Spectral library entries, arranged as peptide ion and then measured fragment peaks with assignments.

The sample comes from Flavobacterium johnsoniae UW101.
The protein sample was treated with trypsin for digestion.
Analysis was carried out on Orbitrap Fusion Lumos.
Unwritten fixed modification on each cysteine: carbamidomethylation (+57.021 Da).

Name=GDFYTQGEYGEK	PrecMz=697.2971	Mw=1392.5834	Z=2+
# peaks
121.083 [10]
127.049 [8]
129.101 [13] = y1-H2O
130.086 [5] = y1-NH3
136.075 [39] = Y immonium
145.061 [2] = a2
147.112 [13] = y1
152.575 [3]
173.055 [5] = b2
175.118 [4]
175.278 [3]
183.706 [3]
185.164 [15]
187.071 [3] = int GE
188.762 [3]
230.113 [5] = int TQ
237.122 [5] = int YT-CO
247.107 [4] = int YT-H2O
258.144 [6] = y2-H2O
263.102 [4] = int DF
265.117 [5] = int YT
273.140 [4]
274.103 [7]
274.118 [5]
275.783 [3]
283.143 [24] = int FY-CO
291.097 [4]
292.128 [3] = a3
302.113 [5] = b3-H2O
311.138 [6] = int FY
315.129 [4] = int QGE
320.123 [31] = b3
333.176 [23] = y3
342.009 [3]
350.134 [4] = int GEY
355.975 [3]
361.617 [3]
372.486 [3]
416.176 [4] = int TQGE
437.181 [9]
455.192 [4]
496.239 [36] = y4
518.184 [5]
528.734 [6] = y9-H2O²⁺
533.776 [4]
566.224 [6] = b5-H2O
582.290 [6]
584.233 [4] = b5
591.292 [22]
602.771 [4]
625.281 [8] = y5
640.828 [4]
669.899 [3]
682.302 [67] = y6
745.419 [6]
792.349 [11] = y7-H2O
793.336 [26] = y7-NH3
810.361 [26] = y7
893.404 [6] = y8-H2O
911.408 [100] = y8
1056.454 [4] = y9-H2O
1074.470 [35] = y9
1181.576 [21]
1221.543 [5] = y10
$$$$
Confidence: very strong, 99%

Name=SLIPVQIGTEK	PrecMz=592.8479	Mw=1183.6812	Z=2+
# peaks
109.993 [1]
112.779 [1]
114.405 [2]
122.834 [1]
127.454 [1]
129.102 [2] = y1-H2O
129.795 [1]
130.086 [1] = y1-NH3
136.075 [2]
137.517 [1]
143.608 [2]
147.112 [3] = y1
165.056 [2]
169.133 [14] = int PV-CO
173.128 [32] = a2
178.208 [2]
183.149 [3]
197.128 [9] = int PV
201.123 [51] = b2
203.085 [2]
203.102 [10] = int TE-CO
204.134 [2]
223.333 [2]
228.134 [3] = int VQ
231.097 [6] = int TE
269.185 [2]
281.164 [2]
301.187 [23]
325.187 [15] = int PVQ
327.202 [5]
346.124 [8]
410.277 [3]
434.224 [12] = y4
436.248 [28] = y8²⁺
438.272 [6] = int IPVQ
492.790 [4] = y9²⁺
546.972 [2]
547.309 [12] = y5
555.312 [4]
578.329 [3]
627.386 [2]
657.352 [5] = y6-H2O
658.342 [12] = y6-NH3
675.367 [20] = y6
679.245 [2]
725.384 [4]
774.436 [11] = y7
853.482 [5] = y8-H2O
854.462 [2] = y8-NH3
871.487 [100] = y8
909.380 [3]
984.573 [5] = y9
$$$$
Confidence: very strong, 99%

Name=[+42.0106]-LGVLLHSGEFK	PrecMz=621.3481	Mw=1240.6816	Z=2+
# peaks
120.080 [18] = F immonium
128.107 [29] = a1
129.102 [18] = y1-H2O
130.086 [12] = y1-NH3
136.076 [6]
139.123 [6]
147.113 [22] = y1
157.134 [5]
167.118 [5]
175.118 [4]
185.128 [16] = a2
195.113 [27] = b2-H2O
199.181 [4]
213.123 [100] = b2
225.098 [5] = int HS
229.118 [4]
233.165 [6]
237.135 [15]
246.156 [5]
251.150 [7] = int LH
255.145 [7]
270.181 [4] = int GVL
272.172 [10]
274.104 [5] = int SGE
276.170 [4] = y2-H2O
284.197 [16] = a3
294.181 [63] = y2
297.156 [5]
312.192 [79] = b3
350.219 [19]
352.673 [7] = y6²⁺
393.154 [4]
407.267 [8] = b4-H2O
409.715 [5]
411.162 [11] = int HSGE
425.277 [25] = b4
465.757 [8] = y8²⁺
480.246 [14] = y4
515.290 [5] = y9²⁺
515.791 [6] = y9²⁺ isotope
524.247 [11]
538.361 [4] = b5
543.803 [4] = y10²⁺
558.232 [7]
564.807 [4]
567.278 [47] = y5
576.242 [5]
612.343 [17] = precursor-H2O²⁺
637.330 [8]
657.411 [5] = b6-H2O
675.422 [6] = b6
686.326 [11] = y6-H2O
704.338 [85] = y6
799.407 [6] = y7-H2O
817.422 [76] = y7
895.466 [4]
912.494 [8] = y8-H2O
930.506 [68] = y8
940.483 [4]
948.517 [15] = b9
1029.575 [24] = y9
1067.586 [4]
1086.598 [21] = y10
1105.543 [4]
$$$$
Confidence: strong, 90%